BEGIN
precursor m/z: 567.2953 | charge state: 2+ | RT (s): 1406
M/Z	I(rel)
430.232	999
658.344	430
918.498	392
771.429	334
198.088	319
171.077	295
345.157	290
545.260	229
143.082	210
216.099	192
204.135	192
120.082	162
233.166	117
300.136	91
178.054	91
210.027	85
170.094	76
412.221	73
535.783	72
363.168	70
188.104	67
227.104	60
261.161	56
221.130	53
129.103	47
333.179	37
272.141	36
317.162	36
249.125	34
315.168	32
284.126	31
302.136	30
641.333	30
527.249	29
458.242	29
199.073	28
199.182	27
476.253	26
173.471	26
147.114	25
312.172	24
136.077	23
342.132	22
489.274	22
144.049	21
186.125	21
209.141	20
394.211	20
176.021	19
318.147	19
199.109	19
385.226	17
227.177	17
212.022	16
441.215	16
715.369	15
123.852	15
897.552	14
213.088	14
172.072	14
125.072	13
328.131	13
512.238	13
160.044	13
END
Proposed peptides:
#1 [+57.0215]-GTFIIDPEGK (moderate, 65%)
#2 none of these (very weak, 35%)
Neutral mass: 1132.576 Da
Ion assignments: 430.232 [y4], 658.344 [y6], 918.498 [y8], 771.429 [y7], 198.088 [b2-H2O], 345.157 [b3-H2O], 545.260 [y5], 216.099 [b2], 204.135 [y2], 120.082 [Imm-F], 233.166 [int(FI-CO)], 412.221 [y4-H2O], 363.168 [b3], 188.104 [a2], 227.104 [int(PE)], 261.161 [int(FI)], 221.130 [int(TF-CO)], 129.103 [y1-H2O], 333.179 [y3], 249.125 [int(TF)], 315.168 [y3-H2O], 284.126 [int(PEG)], 527.249 [y5-H2O], 458.242 [b4-H2O], 199.182 [int(II-CO)], 476.253 [b4], 147.114 [y1], 342.132 [int(DPE)], 489.274 [int(FIID)], 186.125 [y2-H2O], 199.109 [int(PE-CO)], 227.177 [int(II)], 213.088 [int(DP)]

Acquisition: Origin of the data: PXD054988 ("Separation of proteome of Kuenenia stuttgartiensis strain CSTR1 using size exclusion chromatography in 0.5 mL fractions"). This one is from Candidatus Kuenenia stuttgartensis. Proteins were subjected to digestion with trypsin. Precursors were fragmented using HCD; instrument: Orbitrap Fusion.